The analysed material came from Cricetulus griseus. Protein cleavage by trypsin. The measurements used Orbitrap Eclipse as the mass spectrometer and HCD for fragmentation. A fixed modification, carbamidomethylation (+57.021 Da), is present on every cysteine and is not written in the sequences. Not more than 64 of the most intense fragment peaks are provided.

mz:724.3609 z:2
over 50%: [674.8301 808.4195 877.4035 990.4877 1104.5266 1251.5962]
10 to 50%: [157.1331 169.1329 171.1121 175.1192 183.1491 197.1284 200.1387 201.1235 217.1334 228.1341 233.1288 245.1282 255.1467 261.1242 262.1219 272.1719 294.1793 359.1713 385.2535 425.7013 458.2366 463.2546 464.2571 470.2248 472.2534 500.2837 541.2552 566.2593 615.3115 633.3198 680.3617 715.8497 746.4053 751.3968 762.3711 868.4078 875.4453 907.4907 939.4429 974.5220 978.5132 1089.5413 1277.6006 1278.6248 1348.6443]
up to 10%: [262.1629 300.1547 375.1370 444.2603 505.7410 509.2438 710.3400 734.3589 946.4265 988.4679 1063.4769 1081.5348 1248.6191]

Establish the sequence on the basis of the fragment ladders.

The precursor ion (m/z 724.3609, charge 2+) has a neutral mass of 1446.707 Da.

The y-ion series, read from the C-terminus, with a start of 19.018 (water plus a proton):
y1 175.1192: +156.1014 = R
y2 272.1719: +97.0527 = P
y3 385.2535: +113.0816 = L/I
y4 500.2837: +115.0302 = D
y5 615.3115: +115.0278 = D
y6 762.3711: +147.0596 = F
y7 877.4035: +115.0324 = D
y8 990.4877: +113.0842 = L/I
y9 1104.5266: +114.0389 = N
y10 1251.5962: +147.0696 = F
y11 1348.6443: +97.0481 = P
Last y ion to MH+: 99.07 = V

b-ion ladder, read starting at the N-terminus, from a single proton (1.007):
b2 197.1284: +196.1211 = a gap that could be P + V
b4 458.2366: +261.1082 = a gap that could be F + N
b 1063.4769: +605.2403 = unidentified residues
Remainder from the last b ion to MH+ minus water: 366.23 = unidentified residues

The peptide assignment is VPFNIDFDDLPR, for which the calculated mass is 1446.714 Da. These steps cannot tell L from I.

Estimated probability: 99%
Interpreted peaks: 169.1329 a2+, 175.1192 y1+, 197.1284 b2+, 200.1387 internal NI-CO, 217.1334 internal PF-CO, 228.1341 internal NI, 245.1282 internal PF, 255.1467 y2-NH3+, 272.1719 y2+, 359.1713 internal PFN, 385.2535 y3+, 458.2366 b4+, 472.2534 internal PFNI, 500.2837 y4+, 615.3115 y5+, 674.8301 y11++, 715.8497 parent-NH3++, 762.3711 y6+, 877.4035 y7+, 990.4877 y8+, 1063.4769 b9+, 1104.5266 y9+, 1251.5962 y10+, 1348.6443 y11+
Further peaks fit a co-eluting peptide: LAPITNDPTEAAAVGAVEASFK/3 at m/z 724.71, with 294.1793 y2+, 680.3617 y6+, 751.3968 y7+, 808.4195 y8+, 907.4907 y9+